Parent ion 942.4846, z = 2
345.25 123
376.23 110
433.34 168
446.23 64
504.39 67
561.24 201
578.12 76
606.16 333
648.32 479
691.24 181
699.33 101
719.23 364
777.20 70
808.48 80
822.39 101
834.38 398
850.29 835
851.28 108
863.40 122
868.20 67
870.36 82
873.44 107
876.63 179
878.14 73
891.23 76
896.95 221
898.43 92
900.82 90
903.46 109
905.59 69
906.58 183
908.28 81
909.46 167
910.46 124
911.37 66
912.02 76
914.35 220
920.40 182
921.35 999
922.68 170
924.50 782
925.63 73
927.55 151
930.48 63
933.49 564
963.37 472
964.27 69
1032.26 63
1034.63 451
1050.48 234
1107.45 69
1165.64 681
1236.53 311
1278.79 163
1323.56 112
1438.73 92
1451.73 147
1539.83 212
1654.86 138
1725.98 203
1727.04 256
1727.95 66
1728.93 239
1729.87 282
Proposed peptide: (tmt)-DTC(cam)IMISGESGAGK(tmt)
Confidence: near certain
Formula: C72[13C]8H136N18[15N]2O27S2; Calculated monoisotopic mass: 1882.9534 Da; Cleavages seen: 13 of 13; Protein: Unconventional myosin-Id (Myo1d, Q5SYD0); Location: 95-108; Taxon: Mus musculus; Observed mass: 1882.955 Da; Order not fixed by the main ion series: none
Labelled peaks: 345.25 (b1), 376.23 (y1), 433.34 (y2), 446.23 (b2), 504.39 (y3), 561.24 (y4), 578.12 (a3), 606.16 (b3), 648.32 (y5), 691.24 (a4), 719.23 (b4), 777.20 (y6), 822.39 (a5), 834.38 (y7), 850.29 (b5), 851.28 (b5 isotope), 903.46 (y8-H2O), 921.35 (y8), 933.49 (precursor-H2O++), 963.37 (b6), 964.27 (b6 isotope), 1034.63 (y9), 1050.48 (b7), 1107.45 (b8), 1165.64 (y10), 1236.53 (b9), 1278.79 (y11), 1323.56 (b10), 1438.73 (y12), 1451.73 (b12), 1539.83 (y13)

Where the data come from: The sample under study is from Mus musculus. The sample: material: liver; strain: Collaborative Cross inbred strains (mixed); mixed: 10 Collaborative Cross mice of both sexes plus pooled reference channel. Enzyme used for proteolysis: trypsin. Tandem mass spectra were obtained on Orbitrap Fusion Lumos by means of CID fragmentation. Fragment masses are of low resolution, good to about 0.5 m/z.